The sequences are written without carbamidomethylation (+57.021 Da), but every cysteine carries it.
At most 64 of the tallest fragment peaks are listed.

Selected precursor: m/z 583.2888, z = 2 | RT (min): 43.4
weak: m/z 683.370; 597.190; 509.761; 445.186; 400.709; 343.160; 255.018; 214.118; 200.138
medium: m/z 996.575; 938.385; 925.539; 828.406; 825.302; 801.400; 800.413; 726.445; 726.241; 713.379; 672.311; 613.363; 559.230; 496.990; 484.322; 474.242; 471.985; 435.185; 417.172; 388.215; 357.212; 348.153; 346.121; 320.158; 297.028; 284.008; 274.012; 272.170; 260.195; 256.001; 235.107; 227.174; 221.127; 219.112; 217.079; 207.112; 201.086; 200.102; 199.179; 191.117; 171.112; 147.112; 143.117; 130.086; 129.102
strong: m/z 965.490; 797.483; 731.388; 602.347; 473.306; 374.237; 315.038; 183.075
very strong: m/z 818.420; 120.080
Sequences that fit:
  (+42.01)-SAFSEEVNIK [99%]
Mods: acetylation on the N-terminus; Calculated monoisotopic mass: 1164.5663 Da; Matched intensity: 66%; Species: Homo sapiens
Peak annotations: 120.080 = imm. F; 129.102 = y1-H2O+; 130.086 = y1-NH3+; 147.112 = y1+; 183.075 = b2-H2O+; 191.117 = int. AF-CO; 201.086 = b2+; 207.112 = int. FS-CO; 214.118 = int. VN; 217.079 = int. SE; 219.112 = int. AF; 235.107 = int. FS; 260.195 = y2+; 320.158 = a3+; 343.160 = int. EVN; 346.121 = int. SEE; 348.153 = b3+; 357.212 = y3-NH3+; 374.237 = y3+; 400.709 = y7-H2O++; 417.172 = b4-H2O+; 435.185 = b4+; 473.306 = y4+; 474.242 = y8-H2O++; 509.761 = y9-H2O++; 602.347 = y5+; 713.379 = y6-H2O+; 731.388 = y6+; 800.413 = y7-H2O+; 801.400 = y7-NH3+; 818.420 = y7+; 965.490 = y8+

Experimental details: The sample was sourced from Homo sapiens. The protein sample was treated with trypsin for digestion. The fragmentation method was HCD.